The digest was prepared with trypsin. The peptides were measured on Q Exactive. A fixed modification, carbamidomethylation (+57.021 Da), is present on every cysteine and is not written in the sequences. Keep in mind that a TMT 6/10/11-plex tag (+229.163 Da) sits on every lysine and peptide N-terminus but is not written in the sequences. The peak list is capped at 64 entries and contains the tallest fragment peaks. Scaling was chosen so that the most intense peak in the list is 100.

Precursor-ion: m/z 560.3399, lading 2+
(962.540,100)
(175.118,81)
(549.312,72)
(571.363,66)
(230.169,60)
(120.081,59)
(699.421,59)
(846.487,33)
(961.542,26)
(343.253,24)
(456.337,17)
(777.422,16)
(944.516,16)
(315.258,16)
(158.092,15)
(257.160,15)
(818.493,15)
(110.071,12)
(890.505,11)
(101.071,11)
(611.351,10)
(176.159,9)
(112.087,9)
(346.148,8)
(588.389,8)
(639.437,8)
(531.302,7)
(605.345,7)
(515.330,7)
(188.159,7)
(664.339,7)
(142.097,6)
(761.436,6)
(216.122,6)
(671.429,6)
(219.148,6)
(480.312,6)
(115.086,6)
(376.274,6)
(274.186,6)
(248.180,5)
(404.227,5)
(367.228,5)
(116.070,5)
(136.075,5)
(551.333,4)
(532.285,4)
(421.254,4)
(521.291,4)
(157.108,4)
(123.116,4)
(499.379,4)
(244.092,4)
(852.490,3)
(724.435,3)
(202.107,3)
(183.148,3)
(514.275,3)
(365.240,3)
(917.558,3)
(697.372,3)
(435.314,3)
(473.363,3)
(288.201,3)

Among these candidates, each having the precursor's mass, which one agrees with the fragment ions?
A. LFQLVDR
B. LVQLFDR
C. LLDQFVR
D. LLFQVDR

The answer is C.

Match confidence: 99%
Peak labels: Q immonium = 101.071, R-NH3 immonium = 112.087, F immonium = 120.081, y1-H2O = 157.108, y1-NH3 = 158.092, y1 = 175.118, cleaved tag = 230.169, DQ internal = 244.092, y2-NH3 = 257.160, y2 = 274.186, a1 = 315.258, b1 = 343.253, y3-NH3 = 404.227, y3 = 421.254, b2 = 456.337, y4-H2O = 531.302, y4-NH3 = 532.285, y4 = 549.312, precursor-H2O++ = 551.333, b3 = 571.363, y5 = 664.339, a4 = 671.429, b4 = 699.421, y6 = 777.422, a5 = 818.493, b5 = 846.487